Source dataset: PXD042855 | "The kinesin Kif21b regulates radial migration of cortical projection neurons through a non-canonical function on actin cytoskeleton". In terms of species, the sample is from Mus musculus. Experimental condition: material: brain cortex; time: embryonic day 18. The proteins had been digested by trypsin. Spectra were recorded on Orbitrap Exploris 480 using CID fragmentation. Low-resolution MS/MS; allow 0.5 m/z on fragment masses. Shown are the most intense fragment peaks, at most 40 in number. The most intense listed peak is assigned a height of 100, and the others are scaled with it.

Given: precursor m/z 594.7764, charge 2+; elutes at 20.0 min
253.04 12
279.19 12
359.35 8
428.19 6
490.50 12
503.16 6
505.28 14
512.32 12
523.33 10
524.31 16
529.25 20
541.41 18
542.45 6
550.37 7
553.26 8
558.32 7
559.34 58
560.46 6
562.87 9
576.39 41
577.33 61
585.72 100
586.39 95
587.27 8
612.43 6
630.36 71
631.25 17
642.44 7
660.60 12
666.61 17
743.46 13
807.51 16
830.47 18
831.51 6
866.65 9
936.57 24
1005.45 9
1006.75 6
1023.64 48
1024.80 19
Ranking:
- LSASSLTM(+15.99)ESF [confident, 99%]
Chemical formula: C50H81N11O20S
Monoisotopic mass: 1187.5380 Da
Matched intensity: 58%
Bonds covered: 7 of 10
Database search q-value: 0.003
Source protein: Heterogeneous nuclear ribonucleoprotein U (Hnrnpu, Q8VEK3)
Protein's organism: Mus musculus
Neutral mass: 1187.538 Da
Specificity: one end was not made by the enzyme
Order not shown by the fragments: L1-S4
Assigned peaks:
253.04 12 unassigned
279.19 12 unassigned
359.35 8 b4
428.19 6 b5-18
490.50 12 unassigned
503.16 6 unassigned
505.28 14 unassigned
512.32 12 y4-17
523.33 10 unassigned
524.31 16 unassigned
529.25 20 y4
541.41 18 b6-18
542.45 6 b6-18 isotope
550.37 7 unassigned
553.26 8 unassigned
558.32 7 unassigned
559.34 58 b6
560.46 6 b6 isotope
562.87 9 unassigned
576.39 41 unassigned
577.33 61 unassigned
585.72 100 parent-18(2+)
586.39 95 unassigned
587.27 8 unassigned
612.43 6 y5-18
630.36 71 y5
631.25 17 y5 isotope
642.44 7 b7-18
660.60 12 b7
666.61 17 unassigned
743.46 13 y6
807.51 16 b8
830.47 18 y7
831.51 6 y7 isotope
866.65 9 unassigned
936.57 24 b9
1005.45 9 unassigned
1006.75 6 unassigned
1023.64 48 b10
1024.80 19 b10 isotope